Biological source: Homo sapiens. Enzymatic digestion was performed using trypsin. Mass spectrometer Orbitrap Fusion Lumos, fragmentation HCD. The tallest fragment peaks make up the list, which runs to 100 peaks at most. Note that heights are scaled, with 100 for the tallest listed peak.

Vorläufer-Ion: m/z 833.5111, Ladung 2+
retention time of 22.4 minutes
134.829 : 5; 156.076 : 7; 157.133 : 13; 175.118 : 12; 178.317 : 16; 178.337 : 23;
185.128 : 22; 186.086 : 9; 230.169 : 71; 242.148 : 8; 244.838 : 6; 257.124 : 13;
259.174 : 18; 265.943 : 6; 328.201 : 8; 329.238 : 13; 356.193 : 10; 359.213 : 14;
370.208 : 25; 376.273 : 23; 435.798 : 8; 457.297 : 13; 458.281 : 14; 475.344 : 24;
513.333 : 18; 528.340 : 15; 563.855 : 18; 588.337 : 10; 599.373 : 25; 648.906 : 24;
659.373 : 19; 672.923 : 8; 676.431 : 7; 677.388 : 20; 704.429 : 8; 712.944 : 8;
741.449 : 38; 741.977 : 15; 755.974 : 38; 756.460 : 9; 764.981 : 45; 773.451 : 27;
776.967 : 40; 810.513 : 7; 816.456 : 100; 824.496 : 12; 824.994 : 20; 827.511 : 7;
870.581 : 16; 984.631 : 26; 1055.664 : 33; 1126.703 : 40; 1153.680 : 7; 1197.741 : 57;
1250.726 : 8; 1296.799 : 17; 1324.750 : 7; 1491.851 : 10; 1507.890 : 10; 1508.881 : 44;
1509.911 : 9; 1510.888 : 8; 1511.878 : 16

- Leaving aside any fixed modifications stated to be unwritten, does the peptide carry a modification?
  Yes. Mods: a TMT 6/10/11-plex tag on K10 and a TMT 6/10/11-plex tag on K11.

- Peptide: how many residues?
  12 residues in total.

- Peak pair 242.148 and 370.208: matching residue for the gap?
  Gap of 128.060 observed, consistent with residue mass 128.059 for glutamine (Q).

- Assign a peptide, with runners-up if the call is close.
  IAGQVAAANK[+229.1629]K[+229.1629]H
Certainty: 99%
Other possibilities: -

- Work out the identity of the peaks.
  y1 = 156.076; a2 = 157.133; b2 = 185.128; internal GQ = 186.086; whole tag = 230.169; b3 = 242.148; internal AGQ = 257.124; internal AGQV = 356.193; b4 = 370.208; y2 = 513.333; y6^2+ = 563.855; y7^2+ = 599.373; y8^2+ = 648.906; y9-NH3^2+ = 704.429; y9^2+ = 712.944; y10^2+ = 741.449; b11^2+ = 755.974; y11^2+ = 776.967; prec-H2O^2+ = 824.496; prec-NH3^2+ = 824.994; y3 = 870.581; y4 = 984.631; y5 = 1055.664; y6 = 1126.703; b10 = 1153.680; y7 = 1197.741; y8 = 1296.799

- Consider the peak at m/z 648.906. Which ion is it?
  The signal at m/z 648.906 corresponds to y8^2+, namely the last 8 residues (VAAANKKH), charge 2+.